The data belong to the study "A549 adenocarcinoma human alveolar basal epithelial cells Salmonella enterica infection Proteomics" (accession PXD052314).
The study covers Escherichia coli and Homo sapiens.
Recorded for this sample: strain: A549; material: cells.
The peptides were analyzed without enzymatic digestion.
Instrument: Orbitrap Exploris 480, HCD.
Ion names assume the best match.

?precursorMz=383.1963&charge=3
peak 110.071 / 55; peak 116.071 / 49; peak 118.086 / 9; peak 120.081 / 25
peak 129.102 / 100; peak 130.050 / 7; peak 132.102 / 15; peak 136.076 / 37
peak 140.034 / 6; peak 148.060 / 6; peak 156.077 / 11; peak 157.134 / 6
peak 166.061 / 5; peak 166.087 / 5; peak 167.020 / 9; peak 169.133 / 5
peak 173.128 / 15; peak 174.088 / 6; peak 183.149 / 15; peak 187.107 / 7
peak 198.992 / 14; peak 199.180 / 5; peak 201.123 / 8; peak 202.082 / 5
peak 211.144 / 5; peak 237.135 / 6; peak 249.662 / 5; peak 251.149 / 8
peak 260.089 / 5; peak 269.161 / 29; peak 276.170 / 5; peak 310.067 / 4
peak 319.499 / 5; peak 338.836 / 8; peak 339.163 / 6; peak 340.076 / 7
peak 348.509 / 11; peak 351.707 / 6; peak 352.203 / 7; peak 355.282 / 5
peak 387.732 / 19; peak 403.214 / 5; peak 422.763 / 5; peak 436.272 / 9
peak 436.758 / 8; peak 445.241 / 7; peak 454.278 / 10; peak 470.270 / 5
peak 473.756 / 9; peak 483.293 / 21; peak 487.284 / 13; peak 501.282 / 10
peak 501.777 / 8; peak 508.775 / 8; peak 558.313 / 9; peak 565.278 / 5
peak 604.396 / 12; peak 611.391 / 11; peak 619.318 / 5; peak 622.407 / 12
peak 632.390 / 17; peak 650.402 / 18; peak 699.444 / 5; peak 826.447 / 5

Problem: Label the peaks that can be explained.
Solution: 110.071 -> imm H, 136.076 -> imm Y, 269.161 -> y2, 483.293 -> y4, 387.732 -> y6++, 132.102 -> y1, 611.391 -> y5, 473.756 -> y8++, 251.149 -> y2-H2O, 445.241 -> y7++, 174.088 -> a2, 202.082 -> b2, 260.089 -> internal SGD

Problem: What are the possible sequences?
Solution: NSGDYKTIHL, 99%